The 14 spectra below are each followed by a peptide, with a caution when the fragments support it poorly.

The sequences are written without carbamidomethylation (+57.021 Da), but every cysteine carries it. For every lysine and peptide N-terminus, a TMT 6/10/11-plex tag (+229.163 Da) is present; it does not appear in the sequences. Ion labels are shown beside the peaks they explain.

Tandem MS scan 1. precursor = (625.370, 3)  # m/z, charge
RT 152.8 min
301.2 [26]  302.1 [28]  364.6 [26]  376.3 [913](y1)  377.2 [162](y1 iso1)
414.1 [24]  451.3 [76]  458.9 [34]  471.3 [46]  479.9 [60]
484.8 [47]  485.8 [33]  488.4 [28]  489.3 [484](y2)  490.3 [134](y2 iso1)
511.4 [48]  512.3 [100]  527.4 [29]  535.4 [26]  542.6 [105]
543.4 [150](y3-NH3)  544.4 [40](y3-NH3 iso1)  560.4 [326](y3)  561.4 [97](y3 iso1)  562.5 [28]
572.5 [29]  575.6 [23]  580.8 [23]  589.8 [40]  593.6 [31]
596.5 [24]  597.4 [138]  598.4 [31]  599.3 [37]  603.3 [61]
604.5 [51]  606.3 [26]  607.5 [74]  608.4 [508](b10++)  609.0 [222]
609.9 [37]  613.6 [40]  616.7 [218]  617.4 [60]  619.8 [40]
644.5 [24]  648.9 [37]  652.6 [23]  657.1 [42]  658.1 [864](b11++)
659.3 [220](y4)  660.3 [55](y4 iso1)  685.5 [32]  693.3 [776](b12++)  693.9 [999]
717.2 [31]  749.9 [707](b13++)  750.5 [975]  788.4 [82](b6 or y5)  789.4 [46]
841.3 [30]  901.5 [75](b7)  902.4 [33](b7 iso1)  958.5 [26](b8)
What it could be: {"TATDVALGQEVAIK": "99%"}
Cleavages seen: 6 of 13 | Source protein: Serine/threonine-protein kinase PAK 2 (Pak2, Q64303) | Location: 265-278 | Peptide ends: one end was not made by the enzyme | Order not shown by the fragments: T1-L7, Q9-E10

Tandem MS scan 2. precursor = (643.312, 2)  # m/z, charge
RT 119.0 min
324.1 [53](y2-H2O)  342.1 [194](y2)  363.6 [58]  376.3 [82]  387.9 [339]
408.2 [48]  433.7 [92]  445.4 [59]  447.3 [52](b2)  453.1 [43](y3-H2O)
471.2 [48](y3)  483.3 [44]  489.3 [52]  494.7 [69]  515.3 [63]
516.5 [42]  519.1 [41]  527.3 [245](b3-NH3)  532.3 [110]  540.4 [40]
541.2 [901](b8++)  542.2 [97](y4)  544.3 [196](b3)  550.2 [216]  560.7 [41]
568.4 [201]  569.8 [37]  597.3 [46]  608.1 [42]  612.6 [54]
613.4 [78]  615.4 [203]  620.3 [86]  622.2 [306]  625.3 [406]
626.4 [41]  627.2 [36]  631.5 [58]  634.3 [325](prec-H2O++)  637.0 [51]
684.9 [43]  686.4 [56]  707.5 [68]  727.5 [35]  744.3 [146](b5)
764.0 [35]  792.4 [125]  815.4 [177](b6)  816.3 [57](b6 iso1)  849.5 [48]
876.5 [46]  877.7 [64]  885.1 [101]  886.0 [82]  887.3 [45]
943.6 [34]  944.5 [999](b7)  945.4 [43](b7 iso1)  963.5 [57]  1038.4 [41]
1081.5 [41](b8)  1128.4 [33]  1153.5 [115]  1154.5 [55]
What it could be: {"GCPSLAEHW": "99%"}
Cleavages seen: 6 of 8 | Source protein: Microsomal triglyceride transfer protein large subunit (Mttp, D4A1W8) | Location: 300-308 | Peptide ends: one end was not made by the enzyme | Order not shown by the fragments: G1-C2, S4-L5

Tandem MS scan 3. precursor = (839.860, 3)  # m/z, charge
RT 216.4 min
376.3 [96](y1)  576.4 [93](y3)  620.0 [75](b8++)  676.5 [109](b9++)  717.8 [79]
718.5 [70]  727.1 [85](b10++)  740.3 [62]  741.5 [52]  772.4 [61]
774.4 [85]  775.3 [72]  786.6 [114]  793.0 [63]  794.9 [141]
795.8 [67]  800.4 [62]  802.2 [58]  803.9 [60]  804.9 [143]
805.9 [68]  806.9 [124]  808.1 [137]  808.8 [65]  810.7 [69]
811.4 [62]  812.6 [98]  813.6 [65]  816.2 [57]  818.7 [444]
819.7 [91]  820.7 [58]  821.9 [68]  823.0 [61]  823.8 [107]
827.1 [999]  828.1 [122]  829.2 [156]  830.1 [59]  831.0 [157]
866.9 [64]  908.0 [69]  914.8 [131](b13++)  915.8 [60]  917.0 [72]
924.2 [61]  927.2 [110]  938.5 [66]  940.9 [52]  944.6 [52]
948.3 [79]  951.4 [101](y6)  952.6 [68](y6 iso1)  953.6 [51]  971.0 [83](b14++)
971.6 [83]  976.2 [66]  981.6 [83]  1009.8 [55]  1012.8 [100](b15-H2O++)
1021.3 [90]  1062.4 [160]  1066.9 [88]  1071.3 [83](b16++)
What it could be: {"VKIPAGTILTLDM(ox)LTVK isolated at M+1": "99%"}
Cleavages seen: 7 of 16 | Order not shown by the fragments: V1-I8, D12-M13, T15-V16

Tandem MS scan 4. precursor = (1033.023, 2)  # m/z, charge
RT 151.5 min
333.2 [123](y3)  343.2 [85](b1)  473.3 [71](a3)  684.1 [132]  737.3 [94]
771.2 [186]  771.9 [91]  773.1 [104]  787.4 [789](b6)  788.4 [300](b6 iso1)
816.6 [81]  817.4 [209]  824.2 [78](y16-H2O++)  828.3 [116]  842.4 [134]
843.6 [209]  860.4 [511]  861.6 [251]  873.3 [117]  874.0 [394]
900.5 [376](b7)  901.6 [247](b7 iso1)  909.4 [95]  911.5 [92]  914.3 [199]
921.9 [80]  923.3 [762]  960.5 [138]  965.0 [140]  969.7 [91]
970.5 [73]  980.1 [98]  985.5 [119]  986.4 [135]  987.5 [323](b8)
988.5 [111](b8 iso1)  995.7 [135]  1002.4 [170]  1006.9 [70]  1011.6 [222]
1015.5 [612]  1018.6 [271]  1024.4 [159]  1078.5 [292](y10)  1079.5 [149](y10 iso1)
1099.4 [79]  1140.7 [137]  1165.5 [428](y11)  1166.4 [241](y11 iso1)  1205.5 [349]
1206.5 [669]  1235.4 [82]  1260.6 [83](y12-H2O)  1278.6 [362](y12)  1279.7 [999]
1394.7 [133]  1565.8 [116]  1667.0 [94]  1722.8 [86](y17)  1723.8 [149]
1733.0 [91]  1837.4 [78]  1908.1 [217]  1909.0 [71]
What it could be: {"LGTGNDLSPTTVMSEGTR": "85%"}
Cleavages seen: 5 of 17 | Source protein: Flavin reductase (NADPH) (Blvrb, A0A8I5ZUN1) | Location: 75-92 | Peptide ends: one end was not made by the enzyme | Order not shown by the fragments: G2-D6, P9-E15, G16-R18

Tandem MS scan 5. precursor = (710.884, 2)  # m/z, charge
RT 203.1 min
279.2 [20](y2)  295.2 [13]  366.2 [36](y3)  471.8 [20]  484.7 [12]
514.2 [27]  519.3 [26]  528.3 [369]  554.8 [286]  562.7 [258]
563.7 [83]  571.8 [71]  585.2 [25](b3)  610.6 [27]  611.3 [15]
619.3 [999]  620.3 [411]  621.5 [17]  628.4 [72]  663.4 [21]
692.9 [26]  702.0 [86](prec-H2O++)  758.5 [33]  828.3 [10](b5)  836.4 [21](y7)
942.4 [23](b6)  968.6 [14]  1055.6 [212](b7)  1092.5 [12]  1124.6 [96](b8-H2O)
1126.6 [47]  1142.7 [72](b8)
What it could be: {"QNIQDNISLF": "90%"}
Cleavages seen: 5 of 9 | Peptide ends: one end was not made by the enzyme | Order not shown by the fragments: Q1-I3, Q4-D5, L9-F10

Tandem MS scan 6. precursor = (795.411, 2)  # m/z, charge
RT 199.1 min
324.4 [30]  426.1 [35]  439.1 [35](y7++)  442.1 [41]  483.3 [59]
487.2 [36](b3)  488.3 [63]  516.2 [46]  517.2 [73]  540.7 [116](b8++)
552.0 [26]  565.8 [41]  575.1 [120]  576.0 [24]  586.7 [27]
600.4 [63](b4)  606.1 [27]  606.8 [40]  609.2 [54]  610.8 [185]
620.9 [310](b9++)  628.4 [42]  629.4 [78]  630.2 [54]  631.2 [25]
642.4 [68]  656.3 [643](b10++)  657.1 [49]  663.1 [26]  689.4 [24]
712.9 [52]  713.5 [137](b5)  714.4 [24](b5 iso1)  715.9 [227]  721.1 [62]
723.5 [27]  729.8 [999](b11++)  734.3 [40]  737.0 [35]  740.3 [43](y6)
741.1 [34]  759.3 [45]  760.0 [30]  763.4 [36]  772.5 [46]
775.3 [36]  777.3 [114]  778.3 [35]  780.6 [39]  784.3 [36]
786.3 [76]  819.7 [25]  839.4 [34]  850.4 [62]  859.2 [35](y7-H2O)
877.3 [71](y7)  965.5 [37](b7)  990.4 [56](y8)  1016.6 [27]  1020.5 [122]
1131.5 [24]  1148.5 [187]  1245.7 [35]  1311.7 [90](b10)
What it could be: {"VASILHDDCAFL": "99%"}
Cleavages seen: 9 of 11 | Source protein: Endoplasmic reticulum resident protein 44 (Erp44, A6KJF6) | Location: 181-192 | Peptide ends: one end was not made by the enzyme | Order not shown by the fragments: V1-S3

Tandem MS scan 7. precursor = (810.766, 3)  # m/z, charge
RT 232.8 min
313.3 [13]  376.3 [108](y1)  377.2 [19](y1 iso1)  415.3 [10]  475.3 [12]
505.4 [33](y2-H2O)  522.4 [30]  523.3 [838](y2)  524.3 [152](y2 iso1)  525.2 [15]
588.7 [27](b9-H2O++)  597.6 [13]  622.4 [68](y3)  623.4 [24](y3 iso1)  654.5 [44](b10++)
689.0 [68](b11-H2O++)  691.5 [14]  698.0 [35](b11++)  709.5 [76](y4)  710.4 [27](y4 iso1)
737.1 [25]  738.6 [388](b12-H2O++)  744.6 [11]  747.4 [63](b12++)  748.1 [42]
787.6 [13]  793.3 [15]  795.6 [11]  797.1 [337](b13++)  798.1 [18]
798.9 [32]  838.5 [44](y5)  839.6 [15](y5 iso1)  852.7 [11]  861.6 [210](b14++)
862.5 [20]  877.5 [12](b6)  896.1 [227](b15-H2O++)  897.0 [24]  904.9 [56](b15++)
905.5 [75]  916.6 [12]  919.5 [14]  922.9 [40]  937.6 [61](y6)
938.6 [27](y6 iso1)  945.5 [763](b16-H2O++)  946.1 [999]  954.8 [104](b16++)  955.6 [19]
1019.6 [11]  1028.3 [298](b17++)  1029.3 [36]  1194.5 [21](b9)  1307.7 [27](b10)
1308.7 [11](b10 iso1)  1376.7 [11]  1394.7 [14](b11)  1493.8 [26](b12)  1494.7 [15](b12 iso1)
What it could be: {"CGLDTTSTELSVVESVFK": "99%"}
Cleavages seen: 10 of 17 | Peptide ends: one end was not made by the enzyme | Order not shown by the fragments: C1-T6, S7-E9

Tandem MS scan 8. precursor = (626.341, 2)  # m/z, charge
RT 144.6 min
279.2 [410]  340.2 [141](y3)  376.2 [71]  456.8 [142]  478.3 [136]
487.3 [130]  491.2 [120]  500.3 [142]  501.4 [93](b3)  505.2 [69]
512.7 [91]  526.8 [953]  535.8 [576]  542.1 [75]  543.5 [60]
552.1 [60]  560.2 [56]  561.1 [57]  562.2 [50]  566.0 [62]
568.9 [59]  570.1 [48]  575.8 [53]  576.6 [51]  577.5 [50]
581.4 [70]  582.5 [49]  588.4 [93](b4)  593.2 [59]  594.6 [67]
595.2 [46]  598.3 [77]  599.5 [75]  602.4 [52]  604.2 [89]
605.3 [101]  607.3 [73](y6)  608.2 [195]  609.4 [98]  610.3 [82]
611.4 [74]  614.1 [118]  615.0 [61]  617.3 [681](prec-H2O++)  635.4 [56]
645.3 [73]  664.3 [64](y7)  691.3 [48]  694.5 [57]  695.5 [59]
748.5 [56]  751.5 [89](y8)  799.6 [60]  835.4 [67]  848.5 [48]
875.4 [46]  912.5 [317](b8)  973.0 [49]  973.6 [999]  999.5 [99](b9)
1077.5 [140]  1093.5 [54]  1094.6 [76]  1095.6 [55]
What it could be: {"VTASGPGLSAY": "99%"}
Cleavages seen: 5 of 10 | Source protein: Filamin B (Flnb, A0A0G2JXT8) | Location: 1520-1530 | Peptide ends: one end was not made by the enzyme | Order not shown by the fragments: V1-A3, P6-L8, A10-Y11

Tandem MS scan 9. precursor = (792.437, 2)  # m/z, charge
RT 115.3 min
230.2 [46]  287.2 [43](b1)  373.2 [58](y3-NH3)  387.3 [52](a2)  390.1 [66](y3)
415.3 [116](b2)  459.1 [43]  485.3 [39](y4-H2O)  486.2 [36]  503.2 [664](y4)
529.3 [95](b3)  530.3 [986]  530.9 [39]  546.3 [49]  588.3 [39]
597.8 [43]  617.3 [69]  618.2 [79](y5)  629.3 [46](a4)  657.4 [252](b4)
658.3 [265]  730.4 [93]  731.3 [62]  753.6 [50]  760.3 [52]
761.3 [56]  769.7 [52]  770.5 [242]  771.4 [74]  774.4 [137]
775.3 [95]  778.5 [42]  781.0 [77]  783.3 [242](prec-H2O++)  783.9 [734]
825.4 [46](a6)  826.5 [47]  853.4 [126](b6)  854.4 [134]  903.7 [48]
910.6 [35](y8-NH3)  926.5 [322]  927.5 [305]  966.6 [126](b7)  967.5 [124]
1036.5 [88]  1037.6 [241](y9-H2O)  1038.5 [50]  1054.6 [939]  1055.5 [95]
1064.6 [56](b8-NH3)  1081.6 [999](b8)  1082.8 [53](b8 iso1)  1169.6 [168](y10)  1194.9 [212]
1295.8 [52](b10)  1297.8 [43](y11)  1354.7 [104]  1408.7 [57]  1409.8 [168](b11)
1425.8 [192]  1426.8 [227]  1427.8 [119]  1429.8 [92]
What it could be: {"GQNQPVLN(deam)ITNR": "95%"}
Cleavages seen: 10 of 11 | Source protein: Carbamoyl-phosphate synthase [ammonia], mitochondrial (Cps1, P07756) | Location: 317-328 | Order not shown by the fragments: P5-V6

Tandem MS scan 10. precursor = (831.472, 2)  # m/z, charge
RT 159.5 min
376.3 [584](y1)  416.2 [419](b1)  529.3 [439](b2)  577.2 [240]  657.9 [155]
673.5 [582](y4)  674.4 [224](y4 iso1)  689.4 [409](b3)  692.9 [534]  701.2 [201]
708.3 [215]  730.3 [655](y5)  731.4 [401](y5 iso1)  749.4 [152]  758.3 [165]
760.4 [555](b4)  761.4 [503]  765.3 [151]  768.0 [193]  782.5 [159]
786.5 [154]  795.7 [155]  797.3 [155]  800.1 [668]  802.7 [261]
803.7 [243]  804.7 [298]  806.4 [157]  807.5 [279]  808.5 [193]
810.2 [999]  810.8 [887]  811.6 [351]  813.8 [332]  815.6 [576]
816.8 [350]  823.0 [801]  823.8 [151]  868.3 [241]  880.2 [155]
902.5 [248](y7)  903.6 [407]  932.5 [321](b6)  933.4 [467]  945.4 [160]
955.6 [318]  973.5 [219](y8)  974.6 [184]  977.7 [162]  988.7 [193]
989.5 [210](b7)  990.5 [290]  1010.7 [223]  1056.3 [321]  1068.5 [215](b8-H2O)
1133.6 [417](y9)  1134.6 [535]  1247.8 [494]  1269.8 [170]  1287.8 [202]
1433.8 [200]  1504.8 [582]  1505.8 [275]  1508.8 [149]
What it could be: {"WLCAATGPSIK": "99%"}
Cleavages seen: 7 of 10 | Peptide ends: one end was not made by the enzyme | Order not shown by the fragments: A5-T6, P8-I10

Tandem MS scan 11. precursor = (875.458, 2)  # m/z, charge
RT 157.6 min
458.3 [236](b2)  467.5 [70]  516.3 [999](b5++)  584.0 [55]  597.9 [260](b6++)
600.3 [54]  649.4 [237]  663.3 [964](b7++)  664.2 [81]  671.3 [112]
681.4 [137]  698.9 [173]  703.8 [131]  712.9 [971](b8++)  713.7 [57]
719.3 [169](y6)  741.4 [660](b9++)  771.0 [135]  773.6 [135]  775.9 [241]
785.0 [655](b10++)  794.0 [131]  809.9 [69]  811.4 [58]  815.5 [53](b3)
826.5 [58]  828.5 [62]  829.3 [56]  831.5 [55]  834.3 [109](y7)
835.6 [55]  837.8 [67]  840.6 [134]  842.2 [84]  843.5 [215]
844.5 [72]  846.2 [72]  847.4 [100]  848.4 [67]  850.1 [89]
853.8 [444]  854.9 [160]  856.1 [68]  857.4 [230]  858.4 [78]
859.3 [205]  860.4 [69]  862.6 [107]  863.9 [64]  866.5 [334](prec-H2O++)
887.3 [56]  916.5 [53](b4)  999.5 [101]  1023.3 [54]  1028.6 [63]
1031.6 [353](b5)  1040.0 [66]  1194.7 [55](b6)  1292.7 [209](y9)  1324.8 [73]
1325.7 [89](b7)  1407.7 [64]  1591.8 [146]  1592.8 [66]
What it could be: {"IDKTDYMVGSY": "99%"}
Cleavages seen: 9 of 10 | Source protein: Rho GDP-dissociation inhibitor 1 (Arhgdia, Q5XI73) | Location: 139-149 | Peptide ends: one end was not made by the enzyme | Order not shown by the fragments: I1-D2

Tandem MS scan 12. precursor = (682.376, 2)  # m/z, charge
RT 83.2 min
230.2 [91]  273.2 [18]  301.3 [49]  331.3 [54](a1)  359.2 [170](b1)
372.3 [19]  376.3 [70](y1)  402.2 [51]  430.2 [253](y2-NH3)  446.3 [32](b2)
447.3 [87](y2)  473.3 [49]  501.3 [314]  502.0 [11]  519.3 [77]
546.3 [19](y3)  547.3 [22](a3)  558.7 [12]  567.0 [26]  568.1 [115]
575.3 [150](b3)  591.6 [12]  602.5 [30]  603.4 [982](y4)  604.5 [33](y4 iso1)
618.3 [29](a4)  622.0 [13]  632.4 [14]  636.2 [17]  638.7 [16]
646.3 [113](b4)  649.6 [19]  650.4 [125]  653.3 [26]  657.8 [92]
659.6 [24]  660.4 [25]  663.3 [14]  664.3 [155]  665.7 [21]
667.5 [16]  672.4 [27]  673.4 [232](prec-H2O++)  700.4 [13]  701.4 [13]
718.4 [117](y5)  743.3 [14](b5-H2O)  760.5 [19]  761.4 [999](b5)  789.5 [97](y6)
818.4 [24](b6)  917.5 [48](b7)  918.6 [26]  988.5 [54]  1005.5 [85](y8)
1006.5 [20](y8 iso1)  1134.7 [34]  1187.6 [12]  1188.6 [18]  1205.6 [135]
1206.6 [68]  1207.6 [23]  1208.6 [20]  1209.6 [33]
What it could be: {"ESEAN(deam)GVAK": "99%"}
Cleavages seen: 8 of 8 | Order not shown by the fragments: none

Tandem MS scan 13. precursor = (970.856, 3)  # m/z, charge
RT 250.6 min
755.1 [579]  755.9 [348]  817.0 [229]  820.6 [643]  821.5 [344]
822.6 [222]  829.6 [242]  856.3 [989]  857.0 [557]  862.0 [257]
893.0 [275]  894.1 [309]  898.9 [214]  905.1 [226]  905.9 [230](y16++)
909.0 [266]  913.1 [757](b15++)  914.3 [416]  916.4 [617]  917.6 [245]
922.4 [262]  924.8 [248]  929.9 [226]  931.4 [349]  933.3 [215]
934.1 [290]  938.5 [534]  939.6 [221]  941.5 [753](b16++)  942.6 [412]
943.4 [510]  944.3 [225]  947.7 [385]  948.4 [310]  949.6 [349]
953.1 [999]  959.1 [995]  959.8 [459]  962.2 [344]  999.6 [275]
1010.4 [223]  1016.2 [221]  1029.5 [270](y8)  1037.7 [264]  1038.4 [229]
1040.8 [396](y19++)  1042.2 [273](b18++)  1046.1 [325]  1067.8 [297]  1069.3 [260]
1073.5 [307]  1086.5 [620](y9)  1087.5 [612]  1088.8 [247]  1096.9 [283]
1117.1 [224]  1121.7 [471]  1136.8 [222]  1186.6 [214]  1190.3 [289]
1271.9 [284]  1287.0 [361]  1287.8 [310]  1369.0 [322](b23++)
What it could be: {"N(deam)IFILGDPQLSVIALGSNDFDIYR": "40%", "NIFILGDPQLSVIALGSNDFDIYR isolated at M+1": "30%"}
Either deamidation, or the instrument picked a heavier isotope.

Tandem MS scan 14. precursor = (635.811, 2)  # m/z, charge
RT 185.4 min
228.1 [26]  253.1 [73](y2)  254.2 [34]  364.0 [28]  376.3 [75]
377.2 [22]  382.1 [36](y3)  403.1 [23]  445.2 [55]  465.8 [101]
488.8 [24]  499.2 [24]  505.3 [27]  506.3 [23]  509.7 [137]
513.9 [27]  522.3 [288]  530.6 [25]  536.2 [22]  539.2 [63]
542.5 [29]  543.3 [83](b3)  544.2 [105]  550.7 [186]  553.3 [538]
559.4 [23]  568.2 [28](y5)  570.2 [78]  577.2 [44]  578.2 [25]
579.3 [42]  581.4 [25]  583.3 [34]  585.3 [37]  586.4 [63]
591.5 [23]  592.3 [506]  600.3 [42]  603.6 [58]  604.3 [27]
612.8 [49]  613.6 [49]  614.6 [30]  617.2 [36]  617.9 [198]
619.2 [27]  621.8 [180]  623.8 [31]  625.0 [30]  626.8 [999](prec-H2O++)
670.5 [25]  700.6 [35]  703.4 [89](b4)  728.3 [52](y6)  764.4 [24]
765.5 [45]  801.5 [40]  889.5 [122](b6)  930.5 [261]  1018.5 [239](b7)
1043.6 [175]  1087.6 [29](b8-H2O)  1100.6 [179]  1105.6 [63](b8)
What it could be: {"LSLCGEESF": "99%"}
Cleavages seen: 5 of 8 | Source protein: Phosphoglucomutase-1 (Pgm1, P38652) | Location: 371-379 | Peptide ends: one end was not made by the enzyme | Order not shown by the fragments: L1-L3, G5-E6

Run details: In terms of species, the sample is from Rattus norvegicus. Conditions of this sample: strain: Han Wistar (RjHan:WI); time: 12 weeks on diet; diet: CDAA and CSAA animals mixed in one TMT plex. The peptides result from digestion with trypsin. Spectra were recorded on Orbitrap Fusion Lumos using CID fragmentation. Expect fragment mass errors of up to 0.5 m/z.